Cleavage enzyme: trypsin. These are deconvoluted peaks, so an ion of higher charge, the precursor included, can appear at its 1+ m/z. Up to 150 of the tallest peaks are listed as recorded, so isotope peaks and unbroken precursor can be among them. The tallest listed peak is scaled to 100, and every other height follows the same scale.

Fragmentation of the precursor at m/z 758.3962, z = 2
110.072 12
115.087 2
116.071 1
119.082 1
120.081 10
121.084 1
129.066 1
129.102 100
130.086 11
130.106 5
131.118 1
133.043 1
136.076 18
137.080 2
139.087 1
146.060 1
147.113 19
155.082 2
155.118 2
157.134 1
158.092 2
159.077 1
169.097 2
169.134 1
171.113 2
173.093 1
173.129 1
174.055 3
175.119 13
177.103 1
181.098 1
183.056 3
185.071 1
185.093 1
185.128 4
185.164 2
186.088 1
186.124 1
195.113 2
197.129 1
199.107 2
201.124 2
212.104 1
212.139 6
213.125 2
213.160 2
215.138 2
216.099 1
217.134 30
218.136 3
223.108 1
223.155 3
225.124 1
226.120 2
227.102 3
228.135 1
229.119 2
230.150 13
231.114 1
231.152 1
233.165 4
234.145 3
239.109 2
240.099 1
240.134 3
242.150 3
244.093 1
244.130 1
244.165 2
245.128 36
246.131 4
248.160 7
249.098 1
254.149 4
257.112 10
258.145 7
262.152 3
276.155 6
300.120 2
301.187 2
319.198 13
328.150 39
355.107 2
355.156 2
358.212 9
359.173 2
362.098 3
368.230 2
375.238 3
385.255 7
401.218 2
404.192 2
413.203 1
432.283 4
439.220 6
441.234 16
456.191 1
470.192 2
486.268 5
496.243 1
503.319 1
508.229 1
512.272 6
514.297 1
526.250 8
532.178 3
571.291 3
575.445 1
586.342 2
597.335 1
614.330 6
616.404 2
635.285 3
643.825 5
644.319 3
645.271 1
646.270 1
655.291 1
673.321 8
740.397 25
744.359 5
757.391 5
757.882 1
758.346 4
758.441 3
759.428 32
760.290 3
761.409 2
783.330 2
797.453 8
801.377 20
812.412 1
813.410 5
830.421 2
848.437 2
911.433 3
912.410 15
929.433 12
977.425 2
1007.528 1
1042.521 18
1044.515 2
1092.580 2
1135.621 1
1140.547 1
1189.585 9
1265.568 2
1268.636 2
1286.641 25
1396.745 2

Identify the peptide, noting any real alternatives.
TKPFIQGAFSYEK (confidence 99%)

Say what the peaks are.
y_1 (147.113), y_2 (276.155), y_3 (439.220), y_4 (526.250), y_5 (673.321), y_6 (744.359), y_7 (801.377), y_8 (929.433), y_9 (1042.521), y_10 (1189.585), y_11 (1286.641), y_11^2+ (643.825), b_2 (230.150), b_6^2+ (358.212), y_1-H2O (129.102), y_1-NH3 (130.086), y_2-H2O (258.145), y_8-H2O (911.433), y_8-NH3 (912.410), y_11-H2O (1268.636), b_2-H2O (212.139), b_2-NH3 (213.125), int(QGAF) (404.192), int(PFIQ) (486.268), int(PFIQGA) (614.330), imm(F) (120.081), imm(Y) (136.076), imm(F) isotope (121.084), y_1-H2O isotope (130.106), imm(Y) isotope (137.080), b_2 isotope (231.152)